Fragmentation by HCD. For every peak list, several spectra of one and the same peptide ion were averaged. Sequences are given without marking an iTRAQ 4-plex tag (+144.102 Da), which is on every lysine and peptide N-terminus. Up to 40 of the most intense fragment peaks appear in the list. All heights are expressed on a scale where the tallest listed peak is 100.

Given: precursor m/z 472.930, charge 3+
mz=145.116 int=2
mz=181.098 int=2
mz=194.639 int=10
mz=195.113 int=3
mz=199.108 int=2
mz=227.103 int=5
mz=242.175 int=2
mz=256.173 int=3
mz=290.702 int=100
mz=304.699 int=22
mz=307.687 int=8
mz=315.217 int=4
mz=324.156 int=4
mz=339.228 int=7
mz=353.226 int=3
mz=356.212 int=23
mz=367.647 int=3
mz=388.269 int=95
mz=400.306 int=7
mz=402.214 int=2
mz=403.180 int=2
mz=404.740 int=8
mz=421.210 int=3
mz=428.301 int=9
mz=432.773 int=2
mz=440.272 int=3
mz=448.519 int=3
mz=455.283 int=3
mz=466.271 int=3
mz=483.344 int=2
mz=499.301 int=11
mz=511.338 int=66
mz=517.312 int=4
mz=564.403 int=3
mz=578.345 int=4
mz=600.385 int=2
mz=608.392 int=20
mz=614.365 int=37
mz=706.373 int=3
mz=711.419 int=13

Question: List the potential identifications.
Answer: LGLT(ph)PPPEPK - almost certain, 99%

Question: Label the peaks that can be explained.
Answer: 194.64 -> y2²⁺, 195.11 -> int PP, 199.11 -> int PE-CO, 227.10 -> int PE, 307.69 -> y4²⁺, 315.22 -> b2, 324.16 -> int PPE, 356.21 -> y5²⁺, 388.27 -> y2, 400.31 -> a3, 404.74 -> y6²⁺, 421.21 -> int PPPE, 428.30 -> b3, 440.27 -> precursor-H3PO4³⁺, 499.30 -> y3-H2O, 511.34 -> b4-H3PO4, 517.31 -> y3, 608.39 -> b5-H3PO4, 614.37 -> y4, 706.37 -> b5, 711.42 -> y5

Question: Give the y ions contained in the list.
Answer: y2, y3, y4, y5 and y6.

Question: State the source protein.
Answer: U4/U6 small nuclear ribonucleoprotein Prp3 (Prpf3, Q922U1), residues 466 to 475.

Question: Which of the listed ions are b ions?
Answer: b2, b3 and b5.